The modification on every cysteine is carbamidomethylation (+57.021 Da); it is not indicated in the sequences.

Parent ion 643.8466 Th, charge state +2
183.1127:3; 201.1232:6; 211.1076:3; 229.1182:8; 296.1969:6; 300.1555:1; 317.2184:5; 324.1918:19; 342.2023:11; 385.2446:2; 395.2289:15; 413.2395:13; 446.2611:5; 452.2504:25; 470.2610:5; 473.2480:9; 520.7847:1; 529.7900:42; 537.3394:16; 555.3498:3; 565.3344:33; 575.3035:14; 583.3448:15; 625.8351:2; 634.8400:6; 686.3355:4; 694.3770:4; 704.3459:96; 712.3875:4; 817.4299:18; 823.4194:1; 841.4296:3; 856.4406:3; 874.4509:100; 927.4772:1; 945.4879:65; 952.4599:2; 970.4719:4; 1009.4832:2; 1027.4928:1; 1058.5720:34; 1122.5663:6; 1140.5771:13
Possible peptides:
1. EVIAGIEEEGIK: firm, 99%
Formula: C56H95N13O21
Precursor mass error: +1.6 ppm
Fragment ions: 317.22: y3, 446.26: y4, 575.30: y5, 704.35: y6, 817.43: y7, 874.45: y8, 945.49: y9, 473.25: y9++, 1058.57: y10, 529.79: y10++, 229.12: b2, 342.20: b3, 413.24: b4, 470.26: b5, 583.34: b6, 712.39: b7, 841.43: b8, 970.47: b9, 1027.49: b10, 1140.58: b11, 686.34: y6-H2O, 856.44: y8-H2O, 927.48: y9-H2O, 520.78: y10-H2O++, 211.11: b2-H2O, 324.19: b3-H2O, 395.23: b4-H2O, 452.25: b5-H2O, 565.33: b6-H2O, 694.38: b7-H2O, 823.42: b8-H2O, 952.46: b9-H2O, 1009.48: b10-H2O, 1122.57: b11-H2O, 201.12: a2, 385.24: a4, 555.35: a6, 634.84: precursor-H2O++, 300.16: internal-GIE

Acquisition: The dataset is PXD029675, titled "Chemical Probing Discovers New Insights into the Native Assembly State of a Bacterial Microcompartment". The sample was sourced from Salmonella enterica subsp. enterica serovar Typhimurium str. LT2. Experimental condition: strain: LT2; treatment: DSSO cross-linker. Protein cleavage by trypsin. The peptide ions were fragmented by CID; the mass spectrometer was Orbitrap Fusion Lumos.